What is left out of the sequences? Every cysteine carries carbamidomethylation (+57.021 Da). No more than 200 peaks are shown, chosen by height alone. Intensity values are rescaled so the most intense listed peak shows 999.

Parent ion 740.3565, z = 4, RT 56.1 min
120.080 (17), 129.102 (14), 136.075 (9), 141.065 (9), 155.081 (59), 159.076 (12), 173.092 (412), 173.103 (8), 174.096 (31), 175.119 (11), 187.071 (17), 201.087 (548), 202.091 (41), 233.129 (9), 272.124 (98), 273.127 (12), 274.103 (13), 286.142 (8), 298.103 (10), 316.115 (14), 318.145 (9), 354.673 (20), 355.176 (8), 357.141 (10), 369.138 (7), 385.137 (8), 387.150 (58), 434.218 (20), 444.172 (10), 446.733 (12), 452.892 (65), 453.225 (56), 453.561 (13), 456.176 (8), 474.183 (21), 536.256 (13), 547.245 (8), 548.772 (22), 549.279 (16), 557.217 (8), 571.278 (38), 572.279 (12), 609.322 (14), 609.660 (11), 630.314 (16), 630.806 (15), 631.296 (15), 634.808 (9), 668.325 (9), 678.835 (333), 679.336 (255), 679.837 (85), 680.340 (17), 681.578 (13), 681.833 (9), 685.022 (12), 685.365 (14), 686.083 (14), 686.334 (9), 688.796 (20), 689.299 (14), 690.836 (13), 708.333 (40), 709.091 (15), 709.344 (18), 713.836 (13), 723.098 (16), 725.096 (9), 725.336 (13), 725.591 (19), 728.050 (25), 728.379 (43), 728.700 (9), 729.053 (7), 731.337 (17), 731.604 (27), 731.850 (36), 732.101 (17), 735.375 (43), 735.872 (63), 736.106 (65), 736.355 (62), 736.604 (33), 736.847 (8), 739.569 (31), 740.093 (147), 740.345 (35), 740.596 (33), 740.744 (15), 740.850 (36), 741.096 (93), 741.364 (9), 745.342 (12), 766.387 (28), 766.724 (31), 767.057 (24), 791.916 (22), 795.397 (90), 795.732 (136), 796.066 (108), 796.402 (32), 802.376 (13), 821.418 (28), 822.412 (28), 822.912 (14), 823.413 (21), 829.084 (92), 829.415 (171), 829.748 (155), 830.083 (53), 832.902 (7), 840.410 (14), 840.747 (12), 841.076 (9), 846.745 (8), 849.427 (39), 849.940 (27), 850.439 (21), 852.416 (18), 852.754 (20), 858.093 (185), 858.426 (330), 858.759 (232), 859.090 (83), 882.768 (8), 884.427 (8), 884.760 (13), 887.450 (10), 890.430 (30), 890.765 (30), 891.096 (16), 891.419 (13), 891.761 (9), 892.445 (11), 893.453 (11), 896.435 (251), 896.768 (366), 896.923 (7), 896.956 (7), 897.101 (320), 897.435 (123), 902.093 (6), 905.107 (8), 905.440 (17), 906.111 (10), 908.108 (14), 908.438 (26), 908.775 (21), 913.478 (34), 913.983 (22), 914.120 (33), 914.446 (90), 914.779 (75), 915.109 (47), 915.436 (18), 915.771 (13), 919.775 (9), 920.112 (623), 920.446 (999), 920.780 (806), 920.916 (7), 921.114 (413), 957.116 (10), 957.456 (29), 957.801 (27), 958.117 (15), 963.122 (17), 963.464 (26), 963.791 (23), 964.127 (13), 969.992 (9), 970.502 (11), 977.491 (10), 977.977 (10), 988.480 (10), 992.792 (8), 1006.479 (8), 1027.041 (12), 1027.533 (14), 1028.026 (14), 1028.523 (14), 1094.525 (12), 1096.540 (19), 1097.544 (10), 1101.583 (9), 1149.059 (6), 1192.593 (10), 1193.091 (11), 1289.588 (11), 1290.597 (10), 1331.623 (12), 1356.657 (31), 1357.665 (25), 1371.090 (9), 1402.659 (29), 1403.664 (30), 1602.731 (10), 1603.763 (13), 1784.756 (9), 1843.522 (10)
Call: AEADSTSDENLKDLLPYGFAIHHAGMR
Probability: 99%
Mods: none | Formula: C128H196N36O43S | Matched intensity: 82% | Source protein: Pre-mRNA-splicing factor brr2 (brr2, Q9UT24) | Protein positions: 803-829 | Precursor neutral mass: 2957.397 Da | Residues whose order the peaks leave open: N10-L11, G18-F19, A24-M26
Ion assignments: [(120.08, "immonium F"), (136.08, "immonium Y"), (159.08, "int AD-CO"), (173.09, "a2"), (174.10, "a2 isotope"), (175.12, "y1"), (187.07, "int AD"), (201.09, "b2"), (202.09, "b2 isotope"), (272.12, "b3"), (273.13, "b3 isotope"), (274.10, "int ADS"), (286.14, "y5++"), (298.10, "int EAD-H2O"), (316.12, "int EAD"), (318.15, "int PYG"), (354.67, "y6++"), (355.18, "y6++ isotope"), (369.14, "b4-H2O"), (387.15, "b4"), (434.22, "y4"), (446.73, "y8++"), (452.89, "y12+++"), (453.23, "y12+++ isotope"), (453.56, "y12+++ 2nd isotope"), (456.18, "b5-H2O"), (474.18, "b5"), (548.77, "y10++"), (549.28, "y10++ isotope"), (557.22, "b6-H2O"), (571.28, "y5"), (572.28, "y5 isotope"), (609.32, "y16+++"), (609.66, "y16+++ isotope"), (630.31, "y11++"), (678.84, "y12++"), (679.34, "y12++ isotope"), (679.84, "y12++ 2nd isotope"), (680.34, "y12++ 3rd isotope"), (685.02, "y18+++"), (688.80, "b13++"), (689.30, "b13++ isotope"), (708.33, "y6"), (728.05, "y19+++"), (728.38, "y19+++ isotope"), (735.38, "y13++"), (735.87, "y13++ isotope"), (736.11, "prec-NH3++++"), (736.36, "prec-NH3++++ isotope"), (736.60, "prec-NH3++++ 2nd isotope"), (745.34, "b14++"), (766.39, "y20+++"), (766.72, "y20+++ isotope"), (767.06, "y20+++ 2nd isotope"), (791.92, "y14++"), (795.40, "y21+++"), (795.73, "y21+++ isotope"), (796.07, "y21+++ 2nd isotope"), (796.40, "y21+++ 3rd isotope"), (821.42, "y7"), (829.08, "y22+++"), (829.42, "y22+++ isotope"), (829.75, "y22+++ 2nd isotope"), (830.08, "y22+++ 3rd isotope"), (849.43, "y15++"), (858.09, "y23+++"), (858.43, "y23+++ isotope"), (858.76, "y23+++ 2nd isotope"), (859.09, "y23+++ 3rd isotope"), (892.45, "y8"), (893.45, "y8 isotope"), (896.44, "y24+++"), (896.77, "y24+++ isotope"), (897.10, "y24+++ 2nd isotope"), (897.44, "y24+++ 3rd isotope"), (913.48, "y16++"), (913.98, "y16++ isotope"), (920.11, "y25+++"), (920.45, "y25+++ isotope"), (920.78, "y25+++ 2nd isotope"), (921.11, "y25+++ 3rd isotope"), (963.12, "y26+++"), (963.46, "y26+++ isotope"), (963.79, "y26+++ 2nd isotope"), (964.13, "y26+++ 3rd isotope"), (1027.04, "y18++"), (1096.54, "y10"), (1097.54, "y10 isotope"), (1192.59, "y21++"), (1193.09, "y21++ isotope"), (1356.66, "y12"), (1357.67, "y12 isotope"), (1602.73, "b15")]

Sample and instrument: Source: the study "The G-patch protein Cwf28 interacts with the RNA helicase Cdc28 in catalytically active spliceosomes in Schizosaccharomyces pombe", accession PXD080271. This sample is of Schizosaccharomyces pombe origin. Sample conditions: strain: h- cwf28-TAP::KanMX4; genotype: Cwf28 C-terminally TAP-tagged; material: tandem affinity purification eluate from cells; treatment: bait: Cwf28-TAP; medium: YE + 5S, 32 °C; extract: tandem affinity purification, tryptic digest. Enzyme used for proteolysis: trypsin. Measured on LTQ Orbitrap Elite (HCD).